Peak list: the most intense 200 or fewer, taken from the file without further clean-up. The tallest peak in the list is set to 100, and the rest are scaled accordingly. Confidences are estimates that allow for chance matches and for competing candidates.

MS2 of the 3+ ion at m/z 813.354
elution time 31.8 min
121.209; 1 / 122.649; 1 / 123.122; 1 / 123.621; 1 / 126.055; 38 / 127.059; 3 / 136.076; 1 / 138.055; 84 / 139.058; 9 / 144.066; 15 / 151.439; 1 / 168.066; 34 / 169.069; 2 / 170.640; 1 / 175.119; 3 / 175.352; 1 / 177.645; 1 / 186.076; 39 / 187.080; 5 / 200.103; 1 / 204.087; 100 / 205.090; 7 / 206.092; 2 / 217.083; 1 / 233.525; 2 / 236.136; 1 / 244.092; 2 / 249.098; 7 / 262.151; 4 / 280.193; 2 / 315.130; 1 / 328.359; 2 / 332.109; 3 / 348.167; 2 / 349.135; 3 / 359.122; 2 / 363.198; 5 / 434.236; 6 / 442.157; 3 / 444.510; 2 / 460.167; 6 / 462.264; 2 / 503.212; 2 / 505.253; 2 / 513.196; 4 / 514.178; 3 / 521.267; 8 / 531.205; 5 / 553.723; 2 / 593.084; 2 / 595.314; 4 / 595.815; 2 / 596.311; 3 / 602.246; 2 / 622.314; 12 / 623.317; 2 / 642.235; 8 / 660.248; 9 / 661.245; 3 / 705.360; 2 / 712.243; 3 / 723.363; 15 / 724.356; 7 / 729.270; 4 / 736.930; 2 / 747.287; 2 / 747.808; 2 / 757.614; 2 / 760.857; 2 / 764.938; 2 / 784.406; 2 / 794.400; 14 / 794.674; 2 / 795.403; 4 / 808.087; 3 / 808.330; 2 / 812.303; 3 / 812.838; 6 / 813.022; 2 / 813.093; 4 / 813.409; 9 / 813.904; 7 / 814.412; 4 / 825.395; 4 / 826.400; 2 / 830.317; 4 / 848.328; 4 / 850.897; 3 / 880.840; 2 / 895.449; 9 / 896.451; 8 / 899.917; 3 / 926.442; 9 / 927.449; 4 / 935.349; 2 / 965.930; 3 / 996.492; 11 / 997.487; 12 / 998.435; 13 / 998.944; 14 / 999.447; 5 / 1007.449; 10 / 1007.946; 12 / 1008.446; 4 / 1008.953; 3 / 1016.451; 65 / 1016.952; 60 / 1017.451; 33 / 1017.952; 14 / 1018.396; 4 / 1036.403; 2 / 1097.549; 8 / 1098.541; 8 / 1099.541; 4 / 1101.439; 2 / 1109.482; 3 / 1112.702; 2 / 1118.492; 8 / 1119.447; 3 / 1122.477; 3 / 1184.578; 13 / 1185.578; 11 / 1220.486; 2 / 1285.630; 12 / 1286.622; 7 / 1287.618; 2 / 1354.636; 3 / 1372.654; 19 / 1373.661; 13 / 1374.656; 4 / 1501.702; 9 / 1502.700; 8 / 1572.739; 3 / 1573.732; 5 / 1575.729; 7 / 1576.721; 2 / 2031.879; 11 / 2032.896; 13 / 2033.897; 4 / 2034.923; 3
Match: TDDQAESTSTTTATTSATSR + O-linked sugar of composition HexNAc2 (+406.159 Da) (site open), probability 0.90
Peak assignments:
mz,ion
204.087,oxonium HexNAc
138.055,oxonium HexNAc fragment
1016.451,Y0^2+
1016.952,Y0^2+ isotope
186.076,oxonium HexNAc-H2O
168.066,oxonium HexNAc-2H2O
1017.451,Y0^2+ 2nd isotope
1372.654,y14
723.363,y7
144.066,oxonium HexNAc fragment
794.400,y8
1017.952,Y0^2+ 3rd isotope
1184.578,y12
2032.896,Y0 isotope
1373.661,y14 isotope
1285.630,y13
997.487,y10 isotope
622.314,y6
2031.879,Y0
996.492,y10
1185.578,y12 isotope
660.248,b6
895.449,y9
1501.702,y15
139.058,oxonium HexNAc fragment isotope
642.235,b6-H2O
521.267,y5
1502.700,y15 isotope
1097.549,y11
896.451,y9 isotope
205.090,oxonium HexNAc isotope
1286.622,y13 isotope
434.236,y4
460.167,b4
531.205,b5
363.198,y3
187.080,oxonium HexNAc-H2O isotope
1573.732,y16 isotope
2033.897,Y0 2nd isotope
848.328,b8
830.317,b8-H2O
513.196,b5-H2O
1374.656,y14 2nd isotope
729.270,b7-H2O
262.151,y2
795.403,y8 isotope
1018.396,b10-H2O
175.119,y1
442.157,b4-H2O
514.178,b5-NH3
850.897,y17^2+
332.109,b3
1572.739,y16
661.245,b6 isotope
1119.447,b11-H2O
965.930,y19^2+
1354.636,y14-H2O
1220.486,b12-H2O
1036.403,b10
935.349,b9
705.360,y7-H2O
1287.618,y13 2nd isotope
747.287,b7
169.069,oxonium HexNAc-2H2O isotope
623.317,y6 isotope
359.122,DDQ internal
244.092,DQ internal
503.212,a5
206.092,oxonium HexNAc 2nd isotope
315.130,DQA internal
217.083,b2
200.103,QA internal

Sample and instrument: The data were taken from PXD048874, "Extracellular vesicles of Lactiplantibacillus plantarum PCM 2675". The digest was prepared with trypsin. The instrument used was Q Exactive HF.